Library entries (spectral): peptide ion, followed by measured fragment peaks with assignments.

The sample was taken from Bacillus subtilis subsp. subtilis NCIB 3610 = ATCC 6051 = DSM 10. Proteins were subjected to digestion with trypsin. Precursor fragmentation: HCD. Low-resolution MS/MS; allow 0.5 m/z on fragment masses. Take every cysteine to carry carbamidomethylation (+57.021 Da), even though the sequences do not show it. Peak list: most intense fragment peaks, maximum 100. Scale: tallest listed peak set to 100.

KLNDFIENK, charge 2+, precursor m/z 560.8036
201.1(17)  209.1(20)  214.2(16) [a2+]  215.2(10)
216.1(10)  217.1(12)  218.2(11)  224.2(20) [b2-H2O+]
225.2(13)  226.2(64)  227.1(18)  230.1(19)
233.1(29)  234.1(22)  235.1(17)  241.1(11)
242.1(19) [b2+]  243.2(19)  244.1(69)  245.1(15)
249.2(27)  260.2(15)  261.2(100) [y2+]  262.1(19)
263.1(11)  277.1(12)  302.0(12)  315.2(11)
316.2(16)  318.2(11)  327.2(13)  330.1(12)
337.1(23)  338.2(14)  339.3(21)  343.2(30)
344.2(13)  347.1(18)  348.2(13)  349.1(10)
355.3(15)  356.2(15)  357.3(11)  361.2(12)
372.1(43)  373.1(26)  374.0(13)  377.0(56)
390.1(43) [y3+]  391.1(11) [y3+ isotope]  398.1(13)  414.2(11)
415.2(13)  425.2(16)  426.2(11)  427.1(10)
445.0(17)  447.2(12)  454.1(17)  458.2(13)
462.2(13)  471.2(38) [b4+]  472.2(22)  473.2(16)
489.2(12)  490.1(36)  491.2(12)  503.3(20) [y4+]
504.3(13)  529.1(38)  535.3(17)  543.3(29)
544.2(13)  552.1(35) [p-H2O++]  552.7(13)  573.2(15)
601.2(22) [b5-NH3+]  618.3(28) [b5+]  619.3(32)  650.5(45) [y5+]
669.1(11)  686.1(11)  692.4(16)  703.2(13)
715.2(11)  720.2(10)  731.3(33) [b6+]  732.4(15) [b6+ isotope]
748.4(10)  765.1(16) [y6+]  832.4(11)  860.3(34) [b7+]
861.4(23) [b7+ isotope]  879.3(59) [y7+]  880.2(13) [y7+ isotope]  920.3(11)
974.4(11) [b8+]  975.4(16)  992.4(51) [y8+]  993.5(21) [y8+ isotope]
Match confidence: 0.99

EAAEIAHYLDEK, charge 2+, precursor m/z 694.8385
201.1(89) [b2+]  202.0(7)  209.1(24)  215.1(10)
226.2(22)  227.2(7)  240.3(20)  241.2(7)
243.2(10)  244.2(12) [a3+]  249.1(8)  254.1(25) [b3-H2O+]
258.1(100) [y2-H2O+]  259.0(13)  272.2(54) [b3+]  273.1(12)
276.1(88) [y2+]  277.0(16)  283.3(6)  284.1(6)
301.1(23)  314.1(24)  320.1(6)  322.2(16)
355.1(12)  357.1(7)  358.2(6)  372.1(37)
373.2(24)  383.2(37) [b4-H2O+]  384.2(7) [b4-H2O+ isotope]  385.2(8)
391.1(33) [y3+]  392.1(10) [y3+ isotope]  396.3(9)  401.1(39) [b4+]
402.6(9)  414.2(9)  438.2(7) [y7++]  451.2(11)
457.4(6)  468.1(11)  477.0(6)  485.2(16)
486.2(19) [a5+ or y4-H2O+]  494.5(20)  496.1(13)  504.2(23) [y4+]
505.3(9) [y4+ isotope]  514.2(11) [b5+]  522.2(9)  523.1(6)
529.1(40)  530.1(10)  540.1(6)  550.3(11)
559.2(8)  567.1(13)  585.1(10)  586.1(8)
594.7(15)  598.2(6)  600.4(29)  614.2(7)
630.3(18) [y11++]  658.3(12)  667.3(66) [y5+]  668.3(9) [y5+ isotope]
676.3(15)  677.1(10)  685.8(45) [p-H2O++]  704.2(9)
713.3(14)  722.3(18) [b7+]  723.2(6) [b7+ isotope]  729.1(9)
786.2(8)  804.3(63) [y6+]  805.4(18) [y6+ isotope]  842.4(11)
843.4(6)  857.2(8)  858.2(7)  867.8(9)
875.3(95) [y7+]  876.4(29) [y7+ isotope]  885.4(15) [b8+]  913.4(9)
988.5(34) [y8+]  989.4(20) [y8+ isotope]  998.4(7) [b9+]  999.5(8)
1095.4(17)  1096.3(9)  1099.7(11)  1113.5(27) [b10+]
1114.4(10) [b10+ isotope]  1117.7(27) [y9+]  1188.5(17) [y10+]  1189.6(16)
Match confidence: 0.99

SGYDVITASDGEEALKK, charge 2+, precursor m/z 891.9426
213.0(5)  215.0(11)  242.1(7)  251.2(5)
260.1(6)  275.2(17) [y2+]  276.2(4)  279.1(25)
280.0(6)  284.2(6)  290.0(4) [b3-H2O+]  302.2(4)
308.2(24) [b3+]  309.5(6)  332.2(4)  333.2(5)
336.2(13)  341.1(8)  352.1(7)  355.0(4)
359.1(5)  362.2(7)  377.0(6)  378.1(8)
379.4(7)  387.1(4)  388.3(11) [y3+]  389.1(6)
391.1(4)  405.1(13) [b4-H2O+]  406.0(4) [b4-H2O+ isotope]  423.2(100) [b4+]
424.1(28) [b4+ isotope]  425.1(5)  435.1(4)  443.2(4)
448.1(5)  454.4(6)  458.0(4)  459.2(15) [y4+]
460.3(10)  476.1(10)  477.2(24)  478.1(6)
490.1(4)  491.2(7)  492.2(4)  494.1(41)
495.1(17)  500.1(4)  501.9(5)  503.3(4)
504.2(11) [b5-H2O+]  505.2(6)  518.1(5)  522.2(49) [b5+]
523.2(17) [b5+ isotope]  524.3(5)  544.1(5)  561.2(4)
571.2(7)  588.4(12) [y5+]  589.3(10)  590.3(8)
607.2(6)  608.1(4)  615.2(6)  618.2(4)
619.2(5)  632.3(4)  635.3(7) [b6+]  636.4(5)
649.1(6)  660.3(4)  683.8(5)  702.1(5)
736.2(5)  743.2(6)  744.2(4)  748.4(4)
761.2(6)  762.2(5)  774.4(25) [y7+]  775.3(13) [y7+ isotope]
790.4(4)  856.2(6)  874.3(7)  875.3(12)
883.4(5)  889.5(6) [y8+]  976.4(17) [y9+]  977.4(27)
978.5(5)  1047.4(24) [y10+]  1048.5(27) [b11-H2O+]  1049.5(12) [b11-H2O+ isotope]
1148.5(46) [y11+]  1149.6(79)  1150.9(15)  1198.5(6)
Match confidence: 0.99